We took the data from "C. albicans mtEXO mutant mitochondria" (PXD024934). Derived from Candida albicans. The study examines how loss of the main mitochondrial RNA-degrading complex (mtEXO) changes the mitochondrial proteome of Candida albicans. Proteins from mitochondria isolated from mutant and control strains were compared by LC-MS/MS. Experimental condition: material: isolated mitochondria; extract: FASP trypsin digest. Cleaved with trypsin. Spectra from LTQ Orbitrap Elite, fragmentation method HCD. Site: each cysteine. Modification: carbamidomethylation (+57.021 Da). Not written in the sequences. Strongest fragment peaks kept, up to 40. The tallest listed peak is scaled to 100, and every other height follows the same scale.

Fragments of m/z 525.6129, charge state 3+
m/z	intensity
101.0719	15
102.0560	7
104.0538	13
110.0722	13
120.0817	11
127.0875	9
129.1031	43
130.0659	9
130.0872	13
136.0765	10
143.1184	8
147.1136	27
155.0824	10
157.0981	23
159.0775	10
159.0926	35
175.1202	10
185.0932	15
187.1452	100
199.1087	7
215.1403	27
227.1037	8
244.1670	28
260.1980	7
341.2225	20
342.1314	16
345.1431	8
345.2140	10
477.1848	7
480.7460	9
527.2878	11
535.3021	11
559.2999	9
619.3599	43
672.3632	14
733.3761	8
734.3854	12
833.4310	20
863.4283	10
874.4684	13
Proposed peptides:
1. TGIWSGVDASQKPTK (0.90)
PTMs: none
Elemental formula: C69H111N19O23
Precursor mass error: +4.3 ppm
Intensity explained: 30%
Protein match: Adenylate kinase (ADK1, Q5A4Q1)
Protein positions: 223-237
Neutral mass: 1573.817 Da
Residues the ladder does not order: T1-G2, I3-W4, S5-V7, D8-K12, P13-T14
Marked peaks:
immonium Q	101.0719
y1-H2O	129.1031
y1-NH3	130.0872
y1	147.1136
b2	159.0775
immonium W	159.0926
a3	244.1670
y3	345.2140
y11²⁺	559.2999
y8	874.4684